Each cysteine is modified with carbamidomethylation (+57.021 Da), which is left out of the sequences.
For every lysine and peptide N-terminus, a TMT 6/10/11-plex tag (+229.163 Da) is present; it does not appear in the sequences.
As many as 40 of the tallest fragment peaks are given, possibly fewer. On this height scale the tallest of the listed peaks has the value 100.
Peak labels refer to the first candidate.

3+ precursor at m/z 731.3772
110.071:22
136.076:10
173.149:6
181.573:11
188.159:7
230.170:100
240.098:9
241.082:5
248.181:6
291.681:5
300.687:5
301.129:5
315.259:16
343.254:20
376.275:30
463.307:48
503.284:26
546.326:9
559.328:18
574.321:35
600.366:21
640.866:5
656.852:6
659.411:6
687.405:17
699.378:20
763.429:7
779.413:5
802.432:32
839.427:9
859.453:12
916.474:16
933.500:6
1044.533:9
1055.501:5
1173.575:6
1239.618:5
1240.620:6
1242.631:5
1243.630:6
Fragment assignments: 376.275 y1, 463.307 y2, 600.366 y3, 300.687 y3(2+), 763.429 y4, 343.254 b1, 503.284 b2, 574.321 b3, 687.405 b4, 802.432 b5, 859.453 b6, 916.474 b7, 1044.533 b8, 1173.575 b9, 291.681 y3-H2O(2+), 315.259 a1, 546.326 a3, 659.411 a4, 301.129 internal YH, 110.071 H immonium, 136.076 Y immonium, 230.170 cleaved tag
Interpretation: LCALDGGQEQQYHSK - very high
Modified residues: only the fixed ones
Elemental formula: C88[13C]8H152N24[15N]2O30S
Share of listed intensity explained: 77%
Backbone bonds with an ion: 13 of 14
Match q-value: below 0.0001
Protein's organism: Mus musculus

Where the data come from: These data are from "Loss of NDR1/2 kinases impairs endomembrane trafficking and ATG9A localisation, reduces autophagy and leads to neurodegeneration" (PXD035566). Sample origin: Mus musculus. Sample details: strain: C57BL/6J background; material: hippocampus; time: postnatal day 20; extract: total proteome (phospho-enrichment flow-through), high-pH reversed-phase fraction; tmt mix: 5 control and 5 Ndr1/2 double knockout hippocampi; fraction: high-pH fraction 4. The proteins had been digested by trypsin. Instrument and fragmentation method: Orbitrap Eclipse, HCD.